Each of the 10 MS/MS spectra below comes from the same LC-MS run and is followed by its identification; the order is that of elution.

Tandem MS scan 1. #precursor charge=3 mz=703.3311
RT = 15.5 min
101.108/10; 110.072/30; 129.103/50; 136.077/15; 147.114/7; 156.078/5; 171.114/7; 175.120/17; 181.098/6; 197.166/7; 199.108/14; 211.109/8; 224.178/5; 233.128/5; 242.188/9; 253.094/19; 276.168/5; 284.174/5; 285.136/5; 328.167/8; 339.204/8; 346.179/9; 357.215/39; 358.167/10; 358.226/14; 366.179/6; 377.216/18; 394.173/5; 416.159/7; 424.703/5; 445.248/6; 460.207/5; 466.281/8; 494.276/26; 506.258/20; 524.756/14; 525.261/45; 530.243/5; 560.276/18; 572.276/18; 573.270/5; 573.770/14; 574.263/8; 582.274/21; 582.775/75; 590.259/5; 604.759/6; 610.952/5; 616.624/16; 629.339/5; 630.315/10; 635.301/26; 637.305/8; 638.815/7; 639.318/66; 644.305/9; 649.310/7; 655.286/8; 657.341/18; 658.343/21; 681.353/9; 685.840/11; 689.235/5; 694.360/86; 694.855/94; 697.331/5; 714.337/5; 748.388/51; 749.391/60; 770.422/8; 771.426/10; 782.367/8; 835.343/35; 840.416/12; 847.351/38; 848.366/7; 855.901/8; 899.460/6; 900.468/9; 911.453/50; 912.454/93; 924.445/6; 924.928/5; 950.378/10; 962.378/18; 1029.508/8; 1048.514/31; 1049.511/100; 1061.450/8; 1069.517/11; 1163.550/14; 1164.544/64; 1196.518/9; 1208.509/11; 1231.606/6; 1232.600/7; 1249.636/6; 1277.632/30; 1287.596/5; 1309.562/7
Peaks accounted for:
- 101.108: Imm-K
- 110.072: Imm-H
- 129.103: y1-H2O
- 136.077: Imm-Y
- 147.114: y1
- 233.128: a2
- 284.174: y2
- 590.259: b10-H2O++
- 616.624: y15+++
- 637.305: y5-NH3
- 697.331: precursor-H2O+++
- 782.367: y13++
- 840.416: y6
- 855.901: y14++
- 911.453: y7
- 1069.517: y9
Interpretation: YPHFHGHYGTAWQNQHK
Confidence: 90%
Close rivals: none
Mass error: +7.3 ppm
Intensity explained: 13%
Cleavages seen: 8 of 16
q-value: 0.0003
From protein: Hydroxylamine reductase (hcp, A0A4P6I3Q1)
Order taken from the database: Y1-P2, H5-Y8, G9-T10, W12-Q15

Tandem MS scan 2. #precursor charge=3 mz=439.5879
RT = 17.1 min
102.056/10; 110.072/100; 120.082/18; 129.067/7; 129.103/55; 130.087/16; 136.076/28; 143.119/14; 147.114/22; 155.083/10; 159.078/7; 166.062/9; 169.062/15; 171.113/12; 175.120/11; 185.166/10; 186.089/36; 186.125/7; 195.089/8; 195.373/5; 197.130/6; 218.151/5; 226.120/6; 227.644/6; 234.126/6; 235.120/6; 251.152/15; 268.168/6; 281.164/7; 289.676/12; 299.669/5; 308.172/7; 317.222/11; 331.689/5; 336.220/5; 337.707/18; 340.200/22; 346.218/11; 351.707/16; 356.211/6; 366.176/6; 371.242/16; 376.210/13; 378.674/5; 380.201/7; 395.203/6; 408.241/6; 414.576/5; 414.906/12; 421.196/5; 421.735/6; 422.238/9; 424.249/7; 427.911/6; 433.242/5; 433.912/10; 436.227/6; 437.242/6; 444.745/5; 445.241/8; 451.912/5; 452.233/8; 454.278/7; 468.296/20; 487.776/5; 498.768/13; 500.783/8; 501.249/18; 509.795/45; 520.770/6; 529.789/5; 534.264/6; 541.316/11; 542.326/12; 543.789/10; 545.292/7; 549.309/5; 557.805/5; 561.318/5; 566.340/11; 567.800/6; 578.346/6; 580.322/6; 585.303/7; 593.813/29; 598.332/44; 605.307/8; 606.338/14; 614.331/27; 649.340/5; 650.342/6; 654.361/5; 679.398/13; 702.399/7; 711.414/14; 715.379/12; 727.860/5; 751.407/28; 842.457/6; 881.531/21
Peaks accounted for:
- 110.072: Imm-H
- 129.103: y1-H2O
- 130.087: y1-NH3
- 147.114: y1
- 169.062: b2-NH3
- 186.089: b2
- 227.644: y4++
- 281.164: b3-H2O
- 299.669: y6++
- 308.172: int IHG
- 317.222: y3
- 340.200: y10+++
- 351.707: b7-NH3++
- 356.211: y7++
- 395.203: int LGSH
- 433.912: precursor-NH3+++
- 436.227: b4
- 437.242: y4-NH3
- 454.278: y4
- 500.783: y10-H2O++
- 509.795: y10++
- 520.770: b11-NH3++
- 541.316: y5
- 566.340: y11++
- 578.346: a6
- 580.322: y6-H2O
- 598.332: y6
- 606.338: b6
- 702.399: b7-NH3
- 711.414: y7
- 881.531: y9
Interpretation: GQIHGLLGSHGIK
Confidence: 99%
Close rivals: none
Mass error: +4.4 ppm
Intensity explained: 46%
Cleavages seen: 9 of 12
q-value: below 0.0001
From protein: Damage-inducible protein DinB (C3Y92_05105, A0A4P6HHP5)
Order taken from the database: G1-Q2, G5-L6, G11-I12

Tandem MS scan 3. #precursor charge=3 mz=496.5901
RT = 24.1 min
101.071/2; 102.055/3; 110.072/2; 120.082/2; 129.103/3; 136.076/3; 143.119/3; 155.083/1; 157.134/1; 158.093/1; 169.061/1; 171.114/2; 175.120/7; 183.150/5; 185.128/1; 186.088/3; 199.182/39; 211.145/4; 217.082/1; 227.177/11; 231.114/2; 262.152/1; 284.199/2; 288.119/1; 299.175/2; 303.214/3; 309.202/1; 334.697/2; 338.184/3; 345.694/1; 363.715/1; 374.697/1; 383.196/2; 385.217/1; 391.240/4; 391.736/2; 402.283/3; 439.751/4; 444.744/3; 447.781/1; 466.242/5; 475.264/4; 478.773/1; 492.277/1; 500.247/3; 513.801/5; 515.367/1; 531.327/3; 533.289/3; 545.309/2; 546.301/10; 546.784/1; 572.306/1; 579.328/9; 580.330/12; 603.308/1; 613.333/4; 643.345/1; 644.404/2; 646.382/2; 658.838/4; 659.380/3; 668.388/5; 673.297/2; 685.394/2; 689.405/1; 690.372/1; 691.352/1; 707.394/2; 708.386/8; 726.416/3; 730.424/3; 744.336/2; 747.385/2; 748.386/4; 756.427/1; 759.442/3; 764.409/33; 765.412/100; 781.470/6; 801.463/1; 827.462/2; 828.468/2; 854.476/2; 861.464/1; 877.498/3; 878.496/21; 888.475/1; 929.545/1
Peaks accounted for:
- 101.071: a1
- 102.055: Imm-E
- 110.072: Imm-H
- 120.082: Imm-F
- 129.103: y1-H2O
- 363.715: y6++
- 385.217: y3
- 500.247: y4
- 613.333: y5
- 673.297: b7-H2O
- 726.416: y6
- 744.336: b8-H2O
- 854.476: y8
Interpretation: QFSEAAGALIDHTK
Confidence: 90%
Close rivals: none
Mass error: +4.6 ppm
Intensity explained: 7%
Cleavages seen: 5 of 13
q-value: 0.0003
From protein: DNA 3'-5' helicase (C3Y92_04910, A0A4P6HHW3)
Order taken from the database: Q1-A6, G7-A8, H12-K14
Probably co-isolated: LLGQLQYR, charge 2, m/z 495.79; its peaks: y1 175.120, b2 227.177, b3 284.199, y2 338.184, y3 466.242, y4 579.328, y6 764.409, y7 877.498

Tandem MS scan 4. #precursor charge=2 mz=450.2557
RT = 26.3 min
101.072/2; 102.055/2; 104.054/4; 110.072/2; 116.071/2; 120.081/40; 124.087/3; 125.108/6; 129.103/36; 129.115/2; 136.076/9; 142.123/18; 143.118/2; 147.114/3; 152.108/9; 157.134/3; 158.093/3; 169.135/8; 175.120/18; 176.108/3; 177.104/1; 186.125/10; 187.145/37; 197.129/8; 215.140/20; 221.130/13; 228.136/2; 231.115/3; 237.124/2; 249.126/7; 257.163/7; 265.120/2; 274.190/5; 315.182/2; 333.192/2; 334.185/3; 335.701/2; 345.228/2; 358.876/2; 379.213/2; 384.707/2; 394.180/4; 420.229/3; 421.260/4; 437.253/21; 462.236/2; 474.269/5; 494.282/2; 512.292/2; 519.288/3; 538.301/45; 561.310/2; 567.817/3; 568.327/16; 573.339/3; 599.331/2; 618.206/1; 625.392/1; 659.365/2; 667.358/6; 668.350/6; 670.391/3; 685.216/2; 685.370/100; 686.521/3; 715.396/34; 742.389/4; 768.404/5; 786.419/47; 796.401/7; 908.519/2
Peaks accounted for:
- 120.081: Imm-F
- 129.115: Imm-R
- 136.076: Imm-Y
- 158.093: y1-NH3
- 175.120: y1
- 187.145: a2
- 197.129: b2-H2O
- 215.140: b2
- 221.130: int TF-CO
- 231.115: int TF-H2O
- 237.124: int TY-CO
- 249.126: int TF
- 257.163: y2-NH3
- 265.120: int TY
- 274.190: y2
- 334.185: y5-H2O++
- 384.707: y6-H2O++
- 420.229: y3-NH3
- 437.253: y3
- 538.301: y4
- 667.358: y5-H2O
- 668.350: y5-NH3
- 685.370: y5
- 768.404: y6-H2O
- 786.419: y6
Interpretation: LTFTYVR
Confidence: 99%
Close rivals: none
Mass error: +6.2 ppm
Intensity explained: 64%
Cleavages seen: 6 of 6
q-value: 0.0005
Order taken from the database: none

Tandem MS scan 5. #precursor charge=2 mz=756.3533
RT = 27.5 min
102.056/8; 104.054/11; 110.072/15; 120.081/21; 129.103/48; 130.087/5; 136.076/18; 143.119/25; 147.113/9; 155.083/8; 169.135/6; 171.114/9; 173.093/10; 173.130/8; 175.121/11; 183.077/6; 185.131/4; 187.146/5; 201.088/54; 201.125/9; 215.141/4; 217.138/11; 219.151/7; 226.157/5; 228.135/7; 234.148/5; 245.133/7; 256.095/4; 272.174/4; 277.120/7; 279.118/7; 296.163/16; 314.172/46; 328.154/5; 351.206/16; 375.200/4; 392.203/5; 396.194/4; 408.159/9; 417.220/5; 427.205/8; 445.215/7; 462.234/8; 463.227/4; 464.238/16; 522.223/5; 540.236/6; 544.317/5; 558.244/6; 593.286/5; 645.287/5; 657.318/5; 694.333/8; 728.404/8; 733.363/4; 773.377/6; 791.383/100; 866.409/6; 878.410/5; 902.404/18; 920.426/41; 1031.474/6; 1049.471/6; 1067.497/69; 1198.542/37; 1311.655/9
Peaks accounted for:
- 102.056: a1
- 104.054: Imm-M
- 120.081: Imm-F
- 129.103: y1-H2O
- 130.087: y1-NH3
- 147.113: y1
- 173.093: a2
- 183.077: b2-H2O
- 185.131: int AL
- 201.088: b2
- 217.138: int LM-CO
- 234.148: y2
- 245.133: int LM
- 277.120: int FE
- 279.118: int MF
- 296.163: b3-H2O
- 314.172: b3
- 328.154: int EPT
- 392.203: int LMF
- 396.194: y7++
- 408.159: int MFE
- 417.220: a4
- 427.205: b4-H2O
- 445.215: b4
- 464.238: y4
- 558.244: int PTETE
- 593.286: y5
- 694.333: y6
- 773.377: y7-H2O
- 791.383: y7
- 902.404: y8-H2O
- 920.426: y8
- 1049.471: y9-H2O
- 1067.497: y9
- 1198.542: y10
Interpretation: EALMFEPTETESK
Confidence: 99%
Close rivals: none
Mass error: +3.9 ppm
Intensity explained: 72%
Cleavages seen: 10 of 12
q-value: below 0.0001
From protein: glycine dehydrogenase (aminomethyl-transferring) (C3Y92_06230, A0A4P6HNV1)
Order taken from the database: E1-A2, T10-E11

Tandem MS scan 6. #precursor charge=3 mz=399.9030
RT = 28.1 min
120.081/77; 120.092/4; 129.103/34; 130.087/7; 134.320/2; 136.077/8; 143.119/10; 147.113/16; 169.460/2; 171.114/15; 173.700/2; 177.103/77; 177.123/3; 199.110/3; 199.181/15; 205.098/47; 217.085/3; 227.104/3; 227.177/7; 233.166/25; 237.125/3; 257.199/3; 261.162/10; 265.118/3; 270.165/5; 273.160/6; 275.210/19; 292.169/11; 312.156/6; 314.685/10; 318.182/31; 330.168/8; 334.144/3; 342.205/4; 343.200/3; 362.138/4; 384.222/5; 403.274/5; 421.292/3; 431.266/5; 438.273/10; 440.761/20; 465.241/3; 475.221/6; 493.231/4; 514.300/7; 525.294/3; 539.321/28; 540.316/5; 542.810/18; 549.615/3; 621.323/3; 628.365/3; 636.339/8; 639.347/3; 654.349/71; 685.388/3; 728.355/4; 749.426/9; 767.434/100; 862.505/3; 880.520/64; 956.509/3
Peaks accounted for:
- 120.081: Imm-F
- 129.103: y1-H2O
- 130.087: y1-NH3
- 136.077: Imm-Y
- 143.119: a2
- 147.113: y1
- 171.114: b2
- 177.103: int GF-CO
- 199.181: int LL-CO
- 205.098: int GF
- 217.085: int DT
- 227.177: int LL
- 237.125: int TY-CO
- 257.199: y2-H2O
- 261.162: y4-H2O++
- 265.118: int TY
- 270.165: y4++
- 275.210: y2
- 292.169: int YK
- 312.156: int LDT-H2O
- 318.182: b3
- 330.168: int LDT
- 342.205: int LLD
- 343.200: y8+++
- 384.222: y6++
- 403.274: a4
- 431.266: b4
- 438.273: y3
- 440.761: y7++
- 493.231: int LDTY
- 514.300: y8++
- 539.321: y4
- 542.810: y9++
- 636.339: y5-H2O
- 654.349: y5
- 749.426: y6-H2O
- 767.434: y6
- 862.505: y7-H2O
- 880.520: y7
Interpretation: IGFLLDTYKK
Confidence: 99%
Close rivals: none
Mass error: +5.6 ppm
Intensity explained: 88%
Cleavages seen: 9 of 9
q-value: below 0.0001
From protein: HAMP domain-containing protein (C3Y92_19105, A0A4P6HPK5)
Order taken from the database: none

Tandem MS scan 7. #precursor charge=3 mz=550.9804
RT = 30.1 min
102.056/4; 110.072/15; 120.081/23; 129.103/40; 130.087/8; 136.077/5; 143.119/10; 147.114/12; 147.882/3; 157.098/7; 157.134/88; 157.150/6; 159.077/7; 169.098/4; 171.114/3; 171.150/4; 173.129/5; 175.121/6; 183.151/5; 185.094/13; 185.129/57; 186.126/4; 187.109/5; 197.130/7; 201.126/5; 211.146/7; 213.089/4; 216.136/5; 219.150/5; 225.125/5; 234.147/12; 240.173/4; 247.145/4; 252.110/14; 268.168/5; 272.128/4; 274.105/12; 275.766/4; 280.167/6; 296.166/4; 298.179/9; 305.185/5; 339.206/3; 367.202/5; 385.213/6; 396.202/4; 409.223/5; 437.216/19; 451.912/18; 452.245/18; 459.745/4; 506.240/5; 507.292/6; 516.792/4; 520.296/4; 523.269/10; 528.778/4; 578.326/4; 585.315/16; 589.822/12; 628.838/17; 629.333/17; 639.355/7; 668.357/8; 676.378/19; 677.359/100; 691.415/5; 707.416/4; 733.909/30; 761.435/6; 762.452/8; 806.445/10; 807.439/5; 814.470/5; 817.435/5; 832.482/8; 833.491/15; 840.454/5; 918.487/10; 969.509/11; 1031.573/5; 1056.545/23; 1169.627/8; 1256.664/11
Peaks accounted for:
- 102.056: Imm-E
- 120.081: Imm-F
- 129.103: y1-H2O
- 130.087: y1-NH3
- 136.077: Imm-Y
- 147.114: y1
- 157.098: int PS-CO
- 157.134: a2
- 159.077: int AS
- 173.129: int SL-CO
- 183.151: int LP-CO
- 185.094: int PS
- 185.129: b2
- 201.126: int SL
- 211.146: int LP
- 216.136: y2-H2O
- 234.147: y2
- 280.167: int LPS-H2O
- 298.179: int LPS
- 305.185: y3
- 385.213: int PSLS
- 451.912: y12+++
- 452.245: y4
- 528.778: y9++
- 585.315: y10++
- 628.838: y11++
- 668.357: y12-H2O++
- 677.359: y12++
- 733.909: y13++
- 806.445: y7
- 969.509: y8
- 1056.545: y9
- 1169.627: y10
- 1256.664: y11
Interpretation: AILPSLSYKPEFASK
Confidence: 99%
Close rivals: none
Mass error: +10.0 ppm
Intensity explained: 64%
Cleavages seen: 11 of 14
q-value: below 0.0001
From protein: Uncharacterized protein (C3Y92_19980, A0A4P6HQH3)
Order taken from the database: A1-I2, K9-E11

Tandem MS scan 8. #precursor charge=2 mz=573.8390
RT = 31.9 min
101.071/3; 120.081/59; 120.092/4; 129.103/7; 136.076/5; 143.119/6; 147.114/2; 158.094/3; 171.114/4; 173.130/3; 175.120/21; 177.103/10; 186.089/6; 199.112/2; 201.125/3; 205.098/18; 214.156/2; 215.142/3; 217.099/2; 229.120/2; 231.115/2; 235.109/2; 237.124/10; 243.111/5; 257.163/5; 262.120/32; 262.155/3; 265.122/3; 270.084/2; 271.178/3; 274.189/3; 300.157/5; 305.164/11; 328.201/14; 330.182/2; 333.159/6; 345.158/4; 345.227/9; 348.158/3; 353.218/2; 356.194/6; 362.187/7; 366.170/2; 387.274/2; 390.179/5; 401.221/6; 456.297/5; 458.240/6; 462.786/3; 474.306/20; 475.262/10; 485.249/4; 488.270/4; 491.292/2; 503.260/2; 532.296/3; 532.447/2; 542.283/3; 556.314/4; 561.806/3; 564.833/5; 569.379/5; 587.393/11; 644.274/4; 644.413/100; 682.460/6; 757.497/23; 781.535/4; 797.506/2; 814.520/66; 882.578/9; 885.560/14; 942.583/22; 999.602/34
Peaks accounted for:
- 120.081: Imm-F
- 143.119: int GL-CO
- 158.094: y1-NH3
- 171.114: int GL
- 173.130: int LS-CO
- 175.120: y1
- 177.103: a2
- 186.089: int GGA
- 201.125: int LS
- 205.098: b2
- 243.111: int GGAG
- 257.163: y2-NH3
- 262.120: b3
- 274.189: y2
- 305.164: a4
- 333.159: b4
- 362.187: a5
- 387.274: y3
- 390.179: b5
- 456.297: y4-H2O
- 462.786: y10-H2O++
- 474.306: y4
- 485.249: b6-H2O
- 503.260: b6
- 564.833: precursor-H2O++
- 569.379: y5-H2O
- 587.393: y5
- 644.413: y6
- 757.497: y7
- 814.520: y8
- 885.560: y9
- 942.583: y10
- 999.602: y11
Interpretation: FGGAGLGLSIVR
Confidence: 99%
Close rivals: none
Mass error: +6.8 ppm
Intensity explained: 75%
Cleavages seen: 11 of 11
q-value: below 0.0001
From protein: histidine kinase (C3Y92_04730, A0A4P6HJF2)
Order taken from the database: none

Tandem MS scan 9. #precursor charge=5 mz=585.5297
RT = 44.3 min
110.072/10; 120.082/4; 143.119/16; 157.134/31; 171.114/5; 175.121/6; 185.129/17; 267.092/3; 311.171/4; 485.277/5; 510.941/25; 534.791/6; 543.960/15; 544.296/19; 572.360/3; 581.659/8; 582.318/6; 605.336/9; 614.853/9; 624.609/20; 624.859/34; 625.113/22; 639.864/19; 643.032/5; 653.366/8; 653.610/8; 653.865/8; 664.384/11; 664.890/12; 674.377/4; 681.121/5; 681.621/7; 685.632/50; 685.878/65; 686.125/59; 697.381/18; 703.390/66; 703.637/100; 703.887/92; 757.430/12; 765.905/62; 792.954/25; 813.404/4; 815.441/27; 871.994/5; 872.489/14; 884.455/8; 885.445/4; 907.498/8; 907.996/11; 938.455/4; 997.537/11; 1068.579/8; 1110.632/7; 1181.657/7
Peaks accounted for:
- 110.072: Imm-H
- 157.134: a2
- 175.121: y1
- 185.129: b2
- 510.941: y13+++
- 543.960: y14+++
- 544.296: y14+++ isotope
- 581.659: y15+++
- 605.336: y16+++
- 639.864: y11++
- 643.032: y17+++
- 697.381: y12++
- 757.430: b14-NH3++
- 765.905: y13++
- 815.441: y14++
- 871.994: y15++
- 884.455: b8
- 907.498: y16++
- 907.996: y16++ isotope
- 997.537: b9
- 1110.632: b10
- 1181.657: b11
Interpretation: LAEDLRGELLAIVHDGRPLMEAVHLR
Confidence: 90%
Close rivals: none
Mass error: +8.9 ppm
Intensity explained: 33%
Cleavages seen: 10 of 25
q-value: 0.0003
From protein: Phosphodiesterase (C3Y92_16880, A0A4P6HPW8)
Order taken from the database: L1-A2, E3-E8, G16-L25

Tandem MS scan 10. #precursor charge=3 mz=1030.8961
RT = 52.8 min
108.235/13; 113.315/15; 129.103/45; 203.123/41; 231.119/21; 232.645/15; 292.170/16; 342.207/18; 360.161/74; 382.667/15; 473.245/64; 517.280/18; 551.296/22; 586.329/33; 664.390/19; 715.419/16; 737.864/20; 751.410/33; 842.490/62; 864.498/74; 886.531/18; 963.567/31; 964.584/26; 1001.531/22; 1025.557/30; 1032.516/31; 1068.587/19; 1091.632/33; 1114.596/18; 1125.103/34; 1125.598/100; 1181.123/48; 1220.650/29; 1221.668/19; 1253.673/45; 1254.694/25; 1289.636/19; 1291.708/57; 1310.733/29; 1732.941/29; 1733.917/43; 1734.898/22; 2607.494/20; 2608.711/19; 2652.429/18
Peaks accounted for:
- 203.123: a2
- 231.119: b2
- 292.170: int YK
- 342.207: int VEL
- 360.161: b3
- 473.245: b4
- 517.280: int PQYK
- 551.296: y5
- 586.329: b5
- 664.390: y6
- 751.410: y7
- 842.490: b7
- 864.498: y8
- 963.567: y9
- 1091.632: y10
- 1125.103: y20++
- 1220.650: y11
- 1291.708: y12
- 1732.941: y16
Interpretation: MVELLKQPQYKPMNVAEQVISLFAGTR
Confidence: 99%
Close rivals: none
Mass error: +8.4 ppm
Intensity explained: 50%
Cleavages seen: 14 of 26
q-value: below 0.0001
From protein: ATP synthase subunit alpha (atpA, A0A4P6HP40)
Order taken from the database: M1-V2, K6-Q7, P8-K11, P12-V15, F23-R27

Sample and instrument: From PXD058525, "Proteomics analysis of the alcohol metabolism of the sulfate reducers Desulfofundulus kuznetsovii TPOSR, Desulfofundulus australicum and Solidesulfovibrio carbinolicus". The sample: material: cells; genotype: wild type; treatment: electron donor: methanol; dose: 20 mM; medium: sulfate basal medium with cobalt and vitamin B12; time: mid-exponential phase. For digestion, trypsin was used. Instrument used: Orbitrap Exploris 480. Fragmentation used: HCD.